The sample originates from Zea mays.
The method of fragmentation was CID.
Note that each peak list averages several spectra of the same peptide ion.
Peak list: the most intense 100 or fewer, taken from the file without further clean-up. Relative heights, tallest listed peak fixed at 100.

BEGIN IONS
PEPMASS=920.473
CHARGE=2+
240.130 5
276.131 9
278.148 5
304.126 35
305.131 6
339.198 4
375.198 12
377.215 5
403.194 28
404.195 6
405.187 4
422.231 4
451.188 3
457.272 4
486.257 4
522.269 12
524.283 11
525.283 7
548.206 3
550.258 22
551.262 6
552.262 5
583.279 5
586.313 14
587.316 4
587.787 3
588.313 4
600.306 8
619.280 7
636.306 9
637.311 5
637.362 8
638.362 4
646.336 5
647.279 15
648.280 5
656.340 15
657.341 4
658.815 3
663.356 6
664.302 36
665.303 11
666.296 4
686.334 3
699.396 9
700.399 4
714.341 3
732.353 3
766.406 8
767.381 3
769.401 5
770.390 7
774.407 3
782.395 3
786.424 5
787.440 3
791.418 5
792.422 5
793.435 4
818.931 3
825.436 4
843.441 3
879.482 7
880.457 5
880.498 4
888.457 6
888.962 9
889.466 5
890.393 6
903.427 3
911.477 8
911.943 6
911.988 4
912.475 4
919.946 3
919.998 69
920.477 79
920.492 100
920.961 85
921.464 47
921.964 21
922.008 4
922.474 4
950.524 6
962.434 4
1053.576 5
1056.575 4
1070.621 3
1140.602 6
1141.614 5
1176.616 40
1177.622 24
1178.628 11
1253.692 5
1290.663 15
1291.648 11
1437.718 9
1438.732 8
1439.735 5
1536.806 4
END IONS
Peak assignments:
| m/z | ion |
|---|---|
| 278.148 | y2 +MK |
| 377.215 | y3 +V |
| 524.283 | y4 +F |
| 637.362 | y5 +L |
| 766.406 | y6 +E |
| 879.482 | y7 +L |
| 950.524 | y8 +A |
| 1176.616 | y10 +PE |
| 1290.663 | y11 +N |
| 1437.718 | y12 +F |
| 1536.806 | y13 +V |
| 304.126 | b3 +M[Oxidation]GV |
| 403.194 | b4 +V |
| 550.258 | b5 +F |
| 664.302 | b6 +N |
| 890.393 | b8 +PE |
| 240.130 | b3-CH4SO |
| 339.198 | b4-CH4SO |
| 486.257 | b5-CH4SO |
| 600.306 | b6-CH4SO |
| 647.279 | b6-NH3 |
| 276.131 | a3 |
| 375.198 | a4 |
| 522.269 | a5 |
| 636.306 | a6 |
| 888.457 | precursor-CH4SO++ |
| 911.943 | precursor-NH3++ |
| 305.131 | b3 13C |
| 404.195 | b4 13C |
| 525.283 | y4 13C |
| 551.262 | b5 13C |
| 552.262 | b5 13C2 |
| 637.311 | a6 13C |
| 638.362 | y5 13C |
| 648.280 | b6-NH3 13C |
| 665.303 | b6 13C |
| 666.296 | b6 13C2 |
| 880.498 | y7 13C |
| 888.962 | precursor-CH4SO++ 13C |
| 889.466 | precursor-CH4SO++ 13C2 |
| 1177.622 | y10 13C |
| 1178.628 | y10 13C2 |
| 1291.648 | y11 13C |
| 1438.732 | y12 13C |
| 1439.735 | y12 13C2 |
Hits:
1. M[Oxidation]GVVFNPEALELFVMK	99%
Share of listed intensity explained: 43% | Backbone bonds with an ion: 11 of 15